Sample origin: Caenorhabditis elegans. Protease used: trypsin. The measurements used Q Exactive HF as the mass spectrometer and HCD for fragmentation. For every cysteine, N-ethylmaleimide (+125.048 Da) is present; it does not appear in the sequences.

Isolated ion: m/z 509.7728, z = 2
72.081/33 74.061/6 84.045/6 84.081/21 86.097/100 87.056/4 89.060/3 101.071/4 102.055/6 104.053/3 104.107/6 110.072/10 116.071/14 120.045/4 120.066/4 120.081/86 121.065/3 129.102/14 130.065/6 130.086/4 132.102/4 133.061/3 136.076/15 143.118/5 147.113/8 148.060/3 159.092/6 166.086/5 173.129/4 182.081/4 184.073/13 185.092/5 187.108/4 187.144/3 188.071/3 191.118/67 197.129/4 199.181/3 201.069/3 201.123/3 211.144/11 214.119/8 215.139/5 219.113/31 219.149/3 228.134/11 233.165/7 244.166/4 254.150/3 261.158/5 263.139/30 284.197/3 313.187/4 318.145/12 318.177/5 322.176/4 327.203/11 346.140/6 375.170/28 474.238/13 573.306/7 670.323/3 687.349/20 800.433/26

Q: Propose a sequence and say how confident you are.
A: AFLNVVCK, high, 99%

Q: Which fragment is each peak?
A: y1 +K 147.113; y2 +C 375.170; y3 +V 474.238; y4 +V 573.306; y5 +N 687.349; y6 +L 800.433; b2 +AF 219.113; y1-H2O 129.102; y1-NH3 130.086; y5-NH3 670.323; a2 191.118; internal NV 214.119; internal LN 228.134; internal FL-CO 233.165; internal FL 261.158; internal NVV 313.187; internal LNV 327.203; Imm-V 72.081; Imm-K-NH3 84.081; Imm-L/I 86.097; Imm-N 87.056; Imm-F 120.081

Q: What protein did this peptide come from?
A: Troponin T (tnt-2, Q7Z072), residues 222 to 229.

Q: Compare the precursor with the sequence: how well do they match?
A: The error is -0.7 ppm, given a calculated m/z of 509.7731.